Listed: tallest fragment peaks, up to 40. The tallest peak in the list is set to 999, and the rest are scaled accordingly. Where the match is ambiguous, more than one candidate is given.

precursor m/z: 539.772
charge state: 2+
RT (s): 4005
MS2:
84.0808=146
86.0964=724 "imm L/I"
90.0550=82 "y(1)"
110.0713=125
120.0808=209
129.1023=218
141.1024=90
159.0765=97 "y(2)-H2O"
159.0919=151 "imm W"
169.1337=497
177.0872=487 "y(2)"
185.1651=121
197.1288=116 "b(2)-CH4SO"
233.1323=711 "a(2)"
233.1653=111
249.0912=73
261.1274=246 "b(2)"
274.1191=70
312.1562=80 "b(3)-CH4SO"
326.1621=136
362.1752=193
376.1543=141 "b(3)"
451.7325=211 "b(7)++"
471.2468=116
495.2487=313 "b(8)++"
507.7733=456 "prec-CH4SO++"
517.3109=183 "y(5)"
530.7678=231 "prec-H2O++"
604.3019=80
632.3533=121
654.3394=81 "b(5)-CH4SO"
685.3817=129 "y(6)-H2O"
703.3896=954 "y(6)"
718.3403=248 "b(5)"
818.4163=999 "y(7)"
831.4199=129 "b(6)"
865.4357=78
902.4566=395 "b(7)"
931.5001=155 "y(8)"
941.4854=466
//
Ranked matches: {"M[+15.9949]LDWRLASA": 0.99}
Modifications: oxidation on M1 | Molecular formula: C47H75N13O14S | Matched intensity: 72% | Protein match: Osteocrin (OSTN, P61366) | Residues: 1-9 | Taxon: Homo sapiens | Measured neutral mass: 1077.529 Da

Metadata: Sample species: Homo sapiens. No digest: the peptides were measured without adding a protease. Note that the data were acquired on Orbitrap Fusion with HCD fragmentation.